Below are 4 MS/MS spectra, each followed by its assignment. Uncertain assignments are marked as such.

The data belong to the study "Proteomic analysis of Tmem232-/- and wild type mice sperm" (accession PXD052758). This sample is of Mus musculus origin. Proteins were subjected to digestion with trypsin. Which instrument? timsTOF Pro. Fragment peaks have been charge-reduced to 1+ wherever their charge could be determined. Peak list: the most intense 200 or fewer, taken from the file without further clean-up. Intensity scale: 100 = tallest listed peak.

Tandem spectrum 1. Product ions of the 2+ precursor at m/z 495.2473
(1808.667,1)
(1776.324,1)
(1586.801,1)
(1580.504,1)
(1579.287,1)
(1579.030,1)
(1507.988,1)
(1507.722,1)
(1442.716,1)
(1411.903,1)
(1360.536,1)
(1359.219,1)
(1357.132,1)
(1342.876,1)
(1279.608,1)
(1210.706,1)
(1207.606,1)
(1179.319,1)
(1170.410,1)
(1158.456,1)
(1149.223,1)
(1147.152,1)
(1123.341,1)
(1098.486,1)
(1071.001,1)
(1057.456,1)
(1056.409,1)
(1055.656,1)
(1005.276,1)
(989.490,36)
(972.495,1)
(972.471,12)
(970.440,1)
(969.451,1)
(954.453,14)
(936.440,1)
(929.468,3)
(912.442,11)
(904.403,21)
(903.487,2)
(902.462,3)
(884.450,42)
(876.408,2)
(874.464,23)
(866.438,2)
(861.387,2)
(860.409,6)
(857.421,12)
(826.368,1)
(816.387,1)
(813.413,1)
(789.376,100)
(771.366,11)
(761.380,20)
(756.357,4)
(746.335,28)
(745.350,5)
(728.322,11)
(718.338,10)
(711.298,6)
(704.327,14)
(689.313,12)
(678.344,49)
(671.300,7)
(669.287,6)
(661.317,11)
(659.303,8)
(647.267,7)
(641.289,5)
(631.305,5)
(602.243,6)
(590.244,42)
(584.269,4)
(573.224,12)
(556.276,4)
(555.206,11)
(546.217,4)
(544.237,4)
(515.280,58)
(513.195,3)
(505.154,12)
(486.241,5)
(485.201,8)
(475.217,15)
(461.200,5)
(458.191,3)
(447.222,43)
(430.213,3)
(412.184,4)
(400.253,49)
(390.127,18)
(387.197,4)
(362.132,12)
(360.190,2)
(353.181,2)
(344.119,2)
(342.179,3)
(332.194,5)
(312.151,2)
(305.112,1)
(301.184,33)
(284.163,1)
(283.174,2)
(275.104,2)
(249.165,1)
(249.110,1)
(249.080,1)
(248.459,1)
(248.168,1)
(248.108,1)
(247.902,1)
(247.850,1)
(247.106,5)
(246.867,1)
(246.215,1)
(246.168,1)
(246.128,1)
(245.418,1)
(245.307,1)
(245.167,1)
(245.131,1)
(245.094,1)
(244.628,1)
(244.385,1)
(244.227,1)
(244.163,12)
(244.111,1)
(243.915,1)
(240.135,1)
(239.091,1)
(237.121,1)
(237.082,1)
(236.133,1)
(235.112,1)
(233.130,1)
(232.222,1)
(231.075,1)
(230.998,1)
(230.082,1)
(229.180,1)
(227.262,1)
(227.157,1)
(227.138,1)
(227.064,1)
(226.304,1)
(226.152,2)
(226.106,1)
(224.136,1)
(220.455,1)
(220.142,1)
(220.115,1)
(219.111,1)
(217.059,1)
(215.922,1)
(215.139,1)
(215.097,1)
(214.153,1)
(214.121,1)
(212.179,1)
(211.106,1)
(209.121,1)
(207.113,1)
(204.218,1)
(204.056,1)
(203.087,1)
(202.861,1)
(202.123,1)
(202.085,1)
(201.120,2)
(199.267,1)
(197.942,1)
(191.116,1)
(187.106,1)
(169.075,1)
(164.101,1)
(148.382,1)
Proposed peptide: DLT[-18.0106]YDVGPK
Match probability: 85%
Bonds covered: 7 of 8; Organism: Mus musculus; Residues whose order the peaks leave open: P8-K9
Interpreted peaks:
  515.28 y5+
  400.25 y4+
  678.34 y6+
  447.22 a4+
  590.24 b5+
  989.49 p+
  301.18 y3+
  746.34 b7+
  874.46 y8+
  761.38 y7+
  475.22 b4+
  244.16 y2+
  362.13 internal T[-18.0106]YD
  689.31 b6+
  728.32 b7-H2O+
  661.32 y6-NH3+
  718.34 a7+
  671.30 b6-H2O+
  486.24 p-H2O++
  247.11 internal T[-18.0106]Y
  461.20 internal T[-18.0106]YDV
  342.18 internal LT[-18.0106]Y-H2O
  283.17 y3-H2O+
  312.15 b3+
  226.15 y2-H2O+
  360.19 internal LT[-18.0106]Y
  201.12 a2+
  219.11 internal T[-18.0106]Y-CO
  284.16 a3+
  248.11 internal T[-18.0106]Y isotope
  227.14 y2-NH3+
  211.11 b2-H2O+
  202.12 a2+ isotope
  220.12 internal T[-18.0106]Y-CO isotope

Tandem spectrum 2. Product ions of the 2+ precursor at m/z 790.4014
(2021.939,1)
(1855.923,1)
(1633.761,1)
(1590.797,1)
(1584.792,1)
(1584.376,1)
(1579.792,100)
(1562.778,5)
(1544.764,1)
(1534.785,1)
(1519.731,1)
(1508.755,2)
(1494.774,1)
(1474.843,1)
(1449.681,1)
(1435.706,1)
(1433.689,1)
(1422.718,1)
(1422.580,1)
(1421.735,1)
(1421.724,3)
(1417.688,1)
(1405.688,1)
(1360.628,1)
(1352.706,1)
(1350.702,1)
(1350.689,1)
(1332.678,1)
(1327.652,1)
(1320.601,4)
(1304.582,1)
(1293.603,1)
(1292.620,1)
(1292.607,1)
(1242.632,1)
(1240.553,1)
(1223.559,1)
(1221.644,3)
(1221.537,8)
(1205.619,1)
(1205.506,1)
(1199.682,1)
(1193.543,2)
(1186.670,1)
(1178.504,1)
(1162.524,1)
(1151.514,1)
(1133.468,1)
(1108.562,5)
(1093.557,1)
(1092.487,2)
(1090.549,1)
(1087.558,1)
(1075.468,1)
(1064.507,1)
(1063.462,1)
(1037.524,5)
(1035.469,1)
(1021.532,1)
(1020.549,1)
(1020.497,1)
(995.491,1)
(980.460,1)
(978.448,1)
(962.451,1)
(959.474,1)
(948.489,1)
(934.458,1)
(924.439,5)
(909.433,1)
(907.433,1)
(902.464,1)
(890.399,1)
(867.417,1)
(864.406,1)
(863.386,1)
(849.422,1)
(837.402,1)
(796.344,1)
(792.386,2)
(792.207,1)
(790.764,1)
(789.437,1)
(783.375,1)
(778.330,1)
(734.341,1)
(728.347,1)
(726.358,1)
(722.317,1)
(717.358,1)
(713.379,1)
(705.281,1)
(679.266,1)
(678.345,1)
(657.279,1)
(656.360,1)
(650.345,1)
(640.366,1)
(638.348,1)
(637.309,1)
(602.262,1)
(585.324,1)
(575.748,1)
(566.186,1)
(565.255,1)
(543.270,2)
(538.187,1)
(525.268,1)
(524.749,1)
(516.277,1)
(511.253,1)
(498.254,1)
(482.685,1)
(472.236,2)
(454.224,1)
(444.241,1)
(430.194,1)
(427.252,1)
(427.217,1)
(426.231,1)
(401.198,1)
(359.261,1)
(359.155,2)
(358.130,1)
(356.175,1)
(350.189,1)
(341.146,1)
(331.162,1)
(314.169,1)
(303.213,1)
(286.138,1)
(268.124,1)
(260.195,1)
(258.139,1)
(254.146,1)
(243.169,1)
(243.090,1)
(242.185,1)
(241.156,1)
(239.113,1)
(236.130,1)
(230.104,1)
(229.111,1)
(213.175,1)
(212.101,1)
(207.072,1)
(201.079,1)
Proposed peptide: ASAELALGENNEVLK and a sodium ion in place of a proton (+21.982 Da), position not fixed by the fragments
Match probability: 90%
Organism: Mus musculus
Interpreted peaks:
  1579.79 p+
  1221.54 b12+
  924.44 y8+
  1037.52 y9+
  1108.56 y10+
  1320.60 b13+
  1421.72 y13+
  1221.64 y11+
  1193.54 a12+
  472.24 b5+
  359.16 b4+
  1092.49 b11+
  1508.76 y14+
  867.42 y7+
  1292.61 a13+
  656.36 b7+
  1433.69 b14+
  978.45 b10+
  454.22 b5-H2O+
  359.26 y3+
  864.41 b9+
  331.16 a4+
  260.20 y2+
  1293.60 a13+ isotope
  314.17 internal AEL
  1020.50 y9-NH3+
  1090.55 y10-H2O+
  638.35 b7-H2O+
  1350.69 y12+
  1075.47 b11-NH3+
  341.15 b4-H2O+
  1405.69 a14+
  585.32 y5-NH3+
  713.38 b8+
  525.27 b6-H2O+
  1422.72 y13+ isotope
  427.25 internal ELAL
  1332.68 y12-H2O+
  243.17 y2-NH3+
  242.19 y2-H2O+
  212.10 b3-H2O+

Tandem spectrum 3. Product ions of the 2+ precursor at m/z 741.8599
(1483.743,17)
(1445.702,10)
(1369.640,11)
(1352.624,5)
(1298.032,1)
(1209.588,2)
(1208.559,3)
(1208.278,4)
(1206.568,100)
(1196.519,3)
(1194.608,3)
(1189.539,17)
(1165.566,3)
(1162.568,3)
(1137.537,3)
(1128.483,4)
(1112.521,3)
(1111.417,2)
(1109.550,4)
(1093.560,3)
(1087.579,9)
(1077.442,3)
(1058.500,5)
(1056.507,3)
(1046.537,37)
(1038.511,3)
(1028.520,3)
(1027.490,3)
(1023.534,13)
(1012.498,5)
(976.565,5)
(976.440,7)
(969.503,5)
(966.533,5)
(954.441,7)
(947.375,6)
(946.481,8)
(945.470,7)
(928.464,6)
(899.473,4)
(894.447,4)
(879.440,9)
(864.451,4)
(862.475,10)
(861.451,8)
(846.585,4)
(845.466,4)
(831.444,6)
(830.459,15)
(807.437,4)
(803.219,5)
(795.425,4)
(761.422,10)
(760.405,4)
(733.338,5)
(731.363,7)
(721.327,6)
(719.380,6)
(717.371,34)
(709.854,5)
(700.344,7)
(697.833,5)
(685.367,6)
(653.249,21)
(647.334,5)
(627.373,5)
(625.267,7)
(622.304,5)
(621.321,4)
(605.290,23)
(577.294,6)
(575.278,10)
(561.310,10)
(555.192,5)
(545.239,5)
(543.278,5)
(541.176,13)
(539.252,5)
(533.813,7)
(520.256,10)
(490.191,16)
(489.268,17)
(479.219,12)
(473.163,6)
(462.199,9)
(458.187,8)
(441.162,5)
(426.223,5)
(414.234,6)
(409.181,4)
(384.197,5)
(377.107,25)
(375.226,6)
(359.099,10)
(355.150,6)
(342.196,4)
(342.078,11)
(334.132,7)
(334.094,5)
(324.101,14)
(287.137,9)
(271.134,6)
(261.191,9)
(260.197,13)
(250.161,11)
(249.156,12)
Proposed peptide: IYC[+57.0215]TDLLN[+0.9840]NDLK
Match probability: 95%
Bonds covered: 9 of 11; Organism: Mus musculus; Residues whose order the peaks leave open: T4-D5, L11-K12
Interpreted peaks:
  1206.57 y10+
  1046.54 y9+
  717.37 y6+
  653.25 b5+
  1189.54 y10-NH3+
  489.27 y4+
  830.46 y7+
  260.20 y2+
  249.16 a2+
  1369.64 y11+
  879.44 b7+
  458.19 internal LN[+0.9840]ND
  976.44 b8-H2O+
  625.27 a5+
  700.34 y6-NH3+
  375.23 y3+
  928.46 y8-NH3+
  733.34 p-NH3++
  1352.62 y11-NH3+
  1028.52 y9-H2O+

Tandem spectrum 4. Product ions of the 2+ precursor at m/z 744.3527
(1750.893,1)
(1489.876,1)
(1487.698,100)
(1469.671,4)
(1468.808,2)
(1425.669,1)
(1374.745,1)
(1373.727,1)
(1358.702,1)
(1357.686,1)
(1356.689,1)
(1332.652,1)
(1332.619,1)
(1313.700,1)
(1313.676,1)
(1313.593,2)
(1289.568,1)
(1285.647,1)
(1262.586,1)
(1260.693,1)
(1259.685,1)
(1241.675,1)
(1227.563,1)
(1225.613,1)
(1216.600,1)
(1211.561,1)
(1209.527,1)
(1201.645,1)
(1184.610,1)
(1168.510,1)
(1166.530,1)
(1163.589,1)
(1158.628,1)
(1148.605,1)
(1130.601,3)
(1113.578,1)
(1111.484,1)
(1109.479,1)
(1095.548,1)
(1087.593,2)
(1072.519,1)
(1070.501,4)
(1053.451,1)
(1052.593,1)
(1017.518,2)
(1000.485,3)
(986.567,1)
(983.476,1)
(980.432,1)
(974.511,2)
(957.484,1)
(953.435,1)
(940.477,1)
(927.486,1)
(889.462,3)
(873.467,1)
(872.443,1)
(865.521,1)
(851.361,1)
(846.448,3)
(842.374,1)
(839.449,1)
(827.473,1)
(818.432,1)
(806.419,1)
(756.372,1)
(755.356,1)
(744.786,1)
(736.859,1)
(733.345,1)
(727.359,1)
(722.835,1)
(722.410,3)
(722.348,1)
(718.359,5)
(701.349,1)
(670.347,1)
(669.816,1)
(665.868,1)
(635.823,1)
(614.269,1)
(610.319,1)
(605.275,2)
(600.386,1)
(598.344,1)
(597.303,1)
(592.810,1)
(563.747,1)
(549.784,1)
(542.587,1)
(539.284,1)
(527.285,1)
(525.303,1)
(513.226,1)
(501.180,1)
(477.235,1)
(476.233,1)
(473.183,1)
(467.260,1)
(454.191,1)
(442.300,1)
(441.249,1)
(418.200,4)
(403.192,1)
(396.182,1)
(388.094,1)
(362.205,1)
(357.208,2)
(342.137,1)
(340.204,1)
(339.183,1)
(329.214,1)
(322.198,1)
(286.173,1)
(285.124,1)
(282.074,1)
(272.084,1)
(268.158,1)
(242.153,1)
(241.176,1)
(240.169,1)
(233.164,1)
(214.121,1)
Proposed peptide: FLTEELSLDQDR with a sodium ion in place of a proton (+21.982 Da); the site is not settled
Match probability: 40%
Interpreted peaks:
  1487.70 p+
  418.20 y3+
  1070.50 b9+
  846.45 y7+
  605.28 y10-H2O++
  1313.59 b11+
  727.36 a6+
  733.35 y6+
  614.27 y10++
  563.75 y9++
  513.23 b4+
  842.37 b7+
  755.36 b6+
  362.21 b3+
  1209.53 y10-H2O+
  233.16 a2+
  1109.48 y9-NH3+
  1227.56 y10+